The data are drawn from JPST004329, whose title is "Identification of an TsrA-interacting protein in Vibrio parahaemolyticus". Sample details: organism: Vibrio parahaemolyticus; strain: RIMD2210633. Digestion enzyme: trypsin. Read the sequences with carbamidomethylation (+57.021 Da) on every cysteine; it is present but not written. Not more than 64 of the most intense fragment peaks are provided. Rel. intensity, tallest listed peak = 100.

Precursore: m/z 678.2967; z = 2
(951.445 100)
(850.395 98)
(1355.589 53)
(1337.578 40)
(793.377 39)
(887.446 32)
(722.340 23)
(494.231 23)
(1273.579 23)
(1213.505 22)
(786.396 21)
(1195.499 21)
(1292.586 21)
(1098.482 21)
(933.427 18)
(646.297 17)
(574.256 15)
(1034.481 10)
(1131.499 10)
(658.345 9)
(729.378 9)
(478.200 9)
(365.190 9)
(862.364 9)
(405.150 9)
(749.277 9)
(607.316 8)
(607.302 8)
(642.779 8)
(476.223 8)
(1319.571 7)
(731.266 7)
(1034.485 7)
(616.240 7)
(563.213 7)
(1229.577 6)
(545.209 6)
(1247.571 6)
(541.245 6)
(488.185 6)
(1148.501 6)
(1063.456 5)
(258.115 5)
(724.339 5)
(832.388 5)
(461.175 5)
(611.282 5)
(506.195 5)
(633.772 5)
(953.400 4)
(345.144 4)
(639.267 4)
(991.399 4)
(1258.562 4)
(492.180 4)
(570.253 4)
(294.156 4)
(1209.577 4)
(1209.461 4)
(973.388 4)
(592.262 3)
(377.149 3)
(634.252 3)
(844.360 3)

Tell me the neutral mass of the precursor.
The m/z less the proton mass (1.00728), all multiplied by 2, is 1354.579 Da.

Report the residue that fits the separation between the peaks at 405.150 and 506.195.
Subtraction gives 101.045, which matches the residue mass of threonine (T) (101.048).

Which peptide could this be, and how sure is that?
AADM(+15.99)TGADIEAM(+15.99)K 99%

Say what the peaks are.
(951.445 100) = y9
(850.395 98) = y8
(1355.589 53) = p
(1337.578 40) = n/a
(793.377 39) = y7
(887.446 32) = y9-CH4SO
(722.340 23) = y6
(494.231 23) = y4
(1273.579 23) = n/a
(1213.505 22) = y11
(786.396 21) = y8-CH4SO
(1195.499 21) = y11-H2O
(1292.586 21) = n/a
(1098.482 21) = y10
(933.427 18) = y9-H2O
(646.297 17) = p-CH4SO++
(574.256 15) = n/a
(1034.481 10) = n/a
(1131.499 10) = n/a
(658.345 9) = y6-CH4SO
(729.378 9) = y7-CH4SO
(478.200 9) = a5
(365.190 9) = y3
(862.364 9) = b9
(405.150 9) = b4
(749.277 9) = b8
(607.316 8) = y5
(607.302 8) = n/a
(642.779 8) = y12++
(476.223 8) = y9++
(1319.571 7) = n/a
(731.266 7) = b8-H2O
(1034.485 7) = y10-CH4SO
(616.240 7) = b7-H2O
(563.213 7) = b6
(1229.577 6) = n/a
(545.209 6) = b6-H2O
(1247.571 6) = n/a
(541.245 6) = n/a
(488.185 6) = b5-H2O
(1148.501 6) = n/a
(1063.456 5) = n/a
(258.115 5) = n/a
(724.339 5) = n/a
(832.388 5) = y8-H2O
(461.175 5) = n/a
(611.282 5) = n/a
(506.195 5) = b5
(633.772 5) = y12-H2O++
(953.400 4) = n/a
(345.144 4) = int TGAD
(639.267 4) = n/a
(991.399 4) = b10
(1258.562 4) = n/a
(492.180 4) = n/a
(570.253 4) = b7-CH4SO
(294.156 4) = n/a
(1209.577 4) = n/a
(1209.461 4) = b12
(973.388 4) = b10-H2O
(592.262 3) = n/a
(377.149 3) = a4
(634.252 3) = b7
(844.360 3) = b9-H2O